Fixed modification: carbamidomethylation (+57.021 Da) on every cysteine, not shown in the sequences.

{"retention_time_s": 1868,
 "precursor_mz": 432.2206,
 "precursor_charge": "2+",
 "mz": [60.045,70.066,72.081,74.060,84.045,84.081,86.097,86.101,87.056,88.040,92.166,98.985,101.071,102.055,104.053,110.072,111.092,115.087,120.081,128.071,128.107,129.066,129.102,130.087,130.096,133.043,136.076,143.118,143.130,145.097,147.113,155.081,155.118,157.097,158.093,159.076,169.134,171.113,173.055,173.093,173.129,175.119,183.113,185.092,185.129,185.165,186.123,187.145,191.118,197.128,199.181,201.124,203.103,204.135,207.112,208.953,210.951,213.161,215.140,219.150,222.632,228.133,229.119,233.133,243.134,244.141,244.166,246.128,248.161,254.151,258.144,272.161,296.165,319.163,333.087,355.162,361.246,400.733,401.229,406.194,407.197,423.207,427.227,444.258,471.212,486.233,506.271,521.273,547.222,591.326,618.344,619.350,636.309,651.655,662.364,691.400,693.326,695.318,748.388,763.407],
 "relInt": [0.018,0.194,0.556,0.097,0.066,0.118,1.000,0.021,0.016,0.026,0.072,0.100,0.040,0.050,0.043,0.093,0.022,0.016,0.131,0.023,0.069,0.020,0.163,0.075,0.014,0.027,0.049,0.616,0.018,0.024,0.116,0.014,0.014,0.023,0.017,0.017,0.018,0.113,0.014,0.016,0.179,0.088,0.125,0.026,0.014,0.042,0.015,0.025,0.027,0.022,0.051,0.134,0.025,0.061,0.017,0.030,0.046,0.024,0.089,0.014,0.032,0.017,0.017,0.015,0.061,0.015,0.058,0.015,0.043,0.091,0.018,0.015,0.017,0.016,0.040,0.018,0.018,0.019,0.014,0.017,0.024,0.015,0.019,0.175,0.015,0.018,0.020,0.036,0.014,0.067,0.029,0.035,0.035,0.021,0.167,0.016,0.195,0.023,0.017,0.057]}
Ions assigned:
* 147.113 = y1
* 248.161 = y2
* 361.246 = y3
* 521.273 = y4
* 636.309 = y5
* 693.326 = y6
* 171.113 = b2
* 228.133 = b3
* 129.102 = y1-H2O
* 130.087 = y1-NH3
* 143.118 = a2
* 333.087 = int(GDC)
* 74.060 = T immonium
* 84.081 = K-NH3 immonium
* 86.097 = L/I immonium
* 88.040 = D immonium
* 133.043 = C(cam) immonium
Best hit: GLGDCLTK, fair
Neutral mass: 862.427 Da

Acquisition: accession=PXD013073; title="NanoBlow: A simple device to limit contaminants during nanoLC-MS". The sample was taken from Mus musculus. The peptides result from digestion with trypsin. For these measurements the instrument was Q Exactive and fragmentation was done by HCD.